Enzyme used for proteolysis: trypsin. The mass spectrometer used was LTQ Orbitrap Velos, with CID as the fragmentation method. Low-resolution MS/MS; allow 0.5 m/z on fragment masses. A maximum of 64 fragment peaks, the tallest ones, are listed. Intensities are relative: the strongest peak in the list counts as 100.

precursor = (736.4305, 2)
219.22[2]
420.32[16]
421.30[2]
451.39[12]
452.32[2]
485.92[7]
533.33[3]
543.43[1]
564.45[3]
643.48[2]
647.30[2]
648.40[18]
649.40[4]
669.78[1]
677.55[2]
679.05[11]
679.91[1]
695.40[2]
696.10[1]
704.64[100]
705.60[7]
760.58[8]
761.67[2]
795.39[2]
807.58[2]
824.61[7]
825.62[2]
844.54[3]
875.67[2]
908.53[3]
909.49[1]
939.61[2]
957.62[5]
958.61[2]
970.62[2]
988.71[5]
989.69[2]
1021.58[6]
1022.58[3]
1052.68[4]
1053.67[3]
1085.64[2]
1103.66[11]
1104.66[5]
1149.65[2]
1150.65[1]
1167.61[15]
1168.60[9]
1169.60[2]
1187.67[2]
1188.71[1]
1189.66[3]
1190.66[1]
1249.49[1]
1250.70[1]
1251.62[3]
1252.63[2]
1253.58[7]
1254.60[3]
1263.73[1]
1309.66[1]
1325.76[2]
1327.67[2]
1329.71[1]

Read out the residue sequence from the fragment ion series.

The precursor ion (m/z 736.4305, charge 2+) has a neutral mass of 1470.846 Da.

y series, read from the C-terminus, starting from water plus a proton (19.018):
y1 451.39: +432.37 = K(+304.21)
y2 564.45: +113.06 = L/I
y3 677.55: +113.10 = L/I
y4 824.61: +147.06 = possibly F, or M(+15.99)
y6 1052.68: +228.07 = a gap consistent with D + L/I, or E + V, or M + P, or N + N
MH+ exceeds the last y ion by 419.17, corresponding to D with the terminal +304.21

b ions read from the N-terminal end; the starting point is a proton (1.007):
b1 420.32: +419.31 = D with the terminal +304.21
b2 533.33: +113.01 = L/I
b3 648.40: +115.07 = D
b4 795.39: +146.99 = possibly F, or M(+15.99)
b5 908.53: +113.14 = L/I
b6 1021.58: +113.05 = L/I
Beyond the last b ion, up to the whole peptide (MH+, less water): 432.26 = K(+304.21)

What the steps support is [iTRAQ8plex]-DLD<gap 146.99>LLK[iTRAQ8plex]; they leave the rest open. Mass does not tell L from I, so L stands for either.

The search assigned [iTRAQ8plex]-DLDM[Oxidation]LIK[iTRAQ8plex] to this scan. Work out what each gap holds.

The gap of 146.99 is M[Oxidation], calculated 147.035.
Total: 1470.858 Da calculated, 1470.846 Da from the precursor.

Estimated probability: 90%
Fragment annotation:
b1: 420.32
b1 M+1: 421.30
y1: 451.39
y1 M+1: 452.32
b2: 533.33
y2: 564.45
b3: 648.40
b3 M+1: 649.40
y3: 677.55
b4: 795.39
y4-NH3: 807.58
y4: 824.61
y4 M+1: 825.62
b5: 908.53
b5 M+1: 909.49
b6: 1021.58
b6 M+1: 1022.58
y6: 1052.68
y6 M+1: 1053.67